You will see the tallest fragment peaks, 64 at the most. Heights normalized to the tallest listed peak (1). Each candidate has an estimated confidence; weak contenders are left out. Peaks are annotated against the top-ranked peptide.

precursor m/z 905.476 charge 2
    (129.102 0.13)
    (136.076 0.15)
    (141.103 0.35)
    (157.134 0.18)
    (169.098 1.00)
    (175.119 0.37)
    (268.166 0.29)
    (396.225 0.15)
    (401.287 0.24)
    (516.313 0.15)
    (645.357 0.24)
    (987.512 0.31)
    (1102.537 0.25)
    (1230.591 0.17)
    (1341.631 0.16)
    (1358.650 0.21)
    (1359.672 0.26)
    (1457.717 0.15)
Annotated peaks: 169.10 = PA internal, 175.12 = y1, 141.10 = PA-28 internal, 987.51 = y8, 268.17 = PAV internal, 1102.54 = y9, 645.36 = y5, 401.29 = y3, 1358.65 = y11, 157.13 = a2, 1230.59 = y10, 1341.63 = y11-17, 1457.72 = y12, 396.23 = PAVQ internal, 516.31 = y4
Best match: ALPAVQQDNLDEDLIR
Confidence in the match: very strong, 99%
Mods: none
Molecular formula: C77H128N22O28
Calculated monoisotopic mass: 1808.9268 Da
Share of listed intensity explained: 88%
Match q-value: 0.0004
Source protein: Ubiquitin-like modifier-activating enzyme 1 (UBA1, A0A9L0SGW6)
Neutral mass: 1808.937 Da
Order not shown by the fragments: A1-A4, N9-D11

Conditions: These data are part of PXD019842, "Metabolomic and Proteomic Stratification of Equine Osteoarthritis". Sampled organism(s): Equus caballus. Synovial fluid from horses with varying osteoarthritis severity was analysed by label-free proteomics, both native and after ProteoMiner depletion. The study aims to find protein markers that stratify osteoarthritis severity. Sample details: material: synovial fluid; extract: ProteoMiner depleted. Peptides were generated by digestion with trypsin. The instrument in this experiment was Q Exactive.